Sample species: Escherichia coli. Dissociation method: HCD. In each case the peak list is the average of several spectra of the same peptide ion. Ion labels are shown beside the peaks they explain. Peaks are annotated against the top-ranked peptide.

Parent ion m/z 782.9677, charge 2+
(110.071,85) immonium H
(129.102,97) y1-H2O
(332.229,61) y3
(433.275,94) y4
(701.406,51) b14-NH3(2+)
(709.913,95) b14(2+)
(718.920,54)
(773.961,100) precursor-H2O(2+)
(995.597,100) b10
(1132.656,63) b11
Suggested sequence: RIVQATGVGLHTGKK [90%]
Mods: none
Molecular formula: C68H121N23O19
Monoisotopic mass: 1563.9209 Da
Explained intensity: 93%
From protein: UDP-3-O-acyl-N-acetylglucosamine deacetylase (lpxC, P0A725)
Organism: Escherichia coli
Order not shown by the fragments: R1-L10, G13-K14